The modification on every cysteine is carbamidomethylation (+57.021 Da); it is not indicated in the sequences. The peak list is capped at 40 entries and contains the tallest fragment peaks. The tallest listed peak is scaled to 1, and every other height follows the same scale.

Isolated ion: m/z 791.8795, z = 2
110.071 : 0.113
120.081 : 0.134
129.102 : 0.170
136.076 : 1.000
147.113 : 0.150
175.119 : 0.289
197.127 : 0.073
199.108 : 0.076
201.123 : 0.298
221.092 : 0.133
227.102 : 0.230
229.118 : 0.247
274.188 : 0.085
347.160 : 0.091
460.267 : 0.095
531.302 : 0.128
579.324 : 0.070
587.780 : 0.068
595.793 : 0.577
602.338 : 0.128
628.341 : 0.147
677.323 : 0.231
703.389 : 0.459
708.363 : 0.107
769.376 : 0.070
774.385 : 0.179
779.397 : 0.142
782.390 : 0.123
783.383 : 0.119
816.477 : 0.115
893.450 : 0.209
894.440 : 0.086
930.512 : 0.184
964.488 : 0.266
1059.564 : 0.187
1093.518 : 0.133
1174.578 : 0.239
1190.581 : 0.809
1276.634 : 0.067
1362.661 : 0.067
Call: YGSTDENLTAAWVR, confident
Precursor error: +1.3 ppm
Share of listed intensity explained: 38%
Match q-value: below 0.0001
Measured neutral mass: 1581.744 Da
Order not fixed by the main ion series: Y1-G2, S3-T4
Annotation:
immonium Y	136.076
y1	175.119
b2	221.092
y2	274.188
y3	460.267
y4	531.302
y5	602.338
y6	703.389
y7	816.477
y8	930.512
y9	1059.564
y10	1174.578
y12	1362.661

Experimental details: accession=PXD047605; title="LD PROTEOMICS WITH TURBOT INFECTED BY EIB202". Biological source: Scophthalmus maximus. Experimental condition: material: liver lipid droplets; time: 48 hours post-injection; treatment: PBS injection (control). Enzyme: trypsin. These are HCD spectra acquired on Q Exactive HF.